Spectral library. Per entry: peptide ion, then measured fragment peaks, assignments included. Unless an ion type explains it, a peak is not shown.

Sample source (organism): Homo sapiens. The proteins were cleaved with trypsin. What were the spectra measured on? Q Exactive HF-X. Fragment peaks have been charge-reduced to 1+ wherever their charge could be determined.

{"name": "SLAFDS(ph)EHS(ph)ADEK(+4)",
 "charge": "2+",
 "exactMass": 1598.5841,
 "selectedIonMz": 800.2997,
 "peaks": {"201.124": [99.43, "b2+"],"219.113": [10.22, "internal-AF"],"262.171": [39.12, "y2-H2O+"],"272.161": [73.18, "b3+"],"280.181": [51.55, "y2+"],"334.139": [6.75, "internal-AFD"],"395.208": [7.30, "y3+"],"466.246": [7.81, "y4+"],"484.688": [6.25, "y8-H3PO4++"],"542.203": [6.62, "y9-H3PO4++"],"615.733": [23.91, "y10-H3PO4++"],"633.240": [5.65, "y5+"],"672.326": [24.59, "y6-H3PO4+"],"700.242": [11.92, "y11++"],"1083.388": [24.78, "y9-H3PO4+"],"1230.467": [27.34, "y10-H3PO4+"],"1301.498": [100.00, "y11-H3PO4+"]}}
Match confidence: 0.99

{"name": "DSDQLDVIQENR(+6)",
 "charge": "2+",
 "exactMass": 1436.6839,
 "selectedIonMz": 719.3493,
 "peaks": {"203.067": [10.80, "b2+"],"242.151": [2.00, "internal-QL"],"244.093": [18.69, "internal-DQ"],"278.155": [2.20, "y2-NH3+"],"295.182": [14.40, "y2+"],"300.083": [16.39, "b3-H2O+"],"318.092": [9.17, "b3+"],"331.126": [3.85, "internal-SDQ"],"357.178": [3.44, "internal-DQL"],"424.226": [11.44, "y3+"],"428.140": [5.10, "b4-H2O+"],"446.152": [17.36, "b4+"],"472.203": [2.79, "internal-DQLD"],"531.240": [1.99, "a5+"],"534.274": [2.97, "y4-H2O+"],"535.260": [4.77, "y4-NH3+"],"541.225": [3.20, "b5-H2O+"],"542.215": [2.68, "b5-NH3+"],"551.803": [2.73, "y9-H2O++"],"552.284": [39.09, "y4+"],"559.236": [8.91, "b5+"],"648.339": [2.90, "y5-NH3+"],"656.256": [2.17, "b6-H2O+"],"657.242": [2.03, "b6-NH3+"],"665.369": [54.44, "y5+"],"674.263": [4.96, "b6+"],"764.438": [37.84, "y6+"],"773.338": [4.65, "b7+"],"861.449": [2.61, "y7-H2O+"],"862.441": [6.03, "y7-NH3+"],"879.464": [100.00, "y7+"],"992.549": [59.03, "y8+"],"1103.573": [7.90, "y9-NH3+"],"1120.605": [8.65, "y9+"],"1235.628": [2.80, "y10+"]}}
Match confidence: 0.99

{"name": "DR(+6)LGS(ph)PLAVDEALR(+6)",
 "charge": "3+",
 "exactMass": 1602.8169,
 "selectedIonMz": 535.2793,
 "peaks": {"215.104": [3.99, "internal-VD"],"217.083": [1.68, "internal-DE-CO"],"245.077": [4.50, "internal-DE"],"259.145": [1.83, "b5-H3PO4++"],"261.130": [3.07, "b2-NH3+"],"277.198": [4.05, "y2-NH3+"],"278.157": [4.56, "b2+"],"294.223": [3.78, "y2+"],"316.115": [6.37, "internal-DEA"],"348.233": [2.45, "y3-NH3+"],"354.702": [1.90, "y6++"],"364.214": [7.42, "b7-H3PO4++"],"365.261": [17.33, "y3+"],"399.737": [8.37, "b8-H3PO4++"],"448.263": [5.66, "b4+"],"476.296": [3.07, "y4-H2O+"],"494.303": [49.39, "y4+"],"517.284": [60.69, "b5-H3PO4+"],"591.327": [2.77, "y5-H2O+"],"592.306": [4.25, "y5-NH3+"],"609.332": [100.00, "y5+"],"614.337": [73.88, "b6-H3PO4+"],"708.401": [75.98, "y6+"],"727.421": [34.33, "b7-H3PO4+"],"779.437": [88.43, "y7+"],"797.403": [7.35, "a7+"],"798.459": [37.50, "b8-H3PO4+"],"825.397": [17.52, "b7+"],"892.516": [1.91, "y8+"],"896.439": [13.59, "b8+"]}}
Match confidence: 0.99

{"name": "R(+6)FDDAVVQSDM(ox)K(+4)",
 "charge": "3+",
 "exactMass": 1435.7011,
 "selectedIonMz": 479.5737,
 "peaks": {"234.176": [6.20, "y2-CH4SO+"],"298.173": [17.27, "y2+"],"425.225": [3.89, "b3+"],"436.236": [9.15, "y4-CH4SO+"],"500.234": [16.40, "y4+"],"540.252": [72.39, "b4+"],"610.281": [14.30, "y5-H2O+"],"611.287": [100.00, "b5+"],"628.295": [11.42, "y5+"],"663.365": [15.49, "y6-CH4SO+"],"682.361": [36.06, "a6+"],"710.357": [82.52, "b6+"],"727.359": [16.51, "y6+"],"809.428": [7.50, "b7+"]}}
Match confidence: 0.99

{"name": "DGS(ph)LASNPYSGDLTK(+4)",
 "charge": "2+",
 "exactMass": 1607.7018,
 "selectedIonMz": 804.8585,
 "peaks": {"242.078": [21.00, "b3-H3PO4+"],"355.162": [20.92, "b4-H3PO4+"],"426.203": [30.74, "b5-H3PO4+"],"513.234": [9.62, "b6-H3PO4+"],"520.207": [11.83, "internal-PYSGD"],"537.322": [8.77, "y5+"],"624.358": [15.84, "y6+"],"884.469": [100.00, "y8+"],"981.481": [8.62, "y9-NH3+"],"998.514": [16.74, "y9+"],"1085.547": [58.40, "y10+"],"1156.583": [34.89, "y11+"]}}
Match confidence: 0.99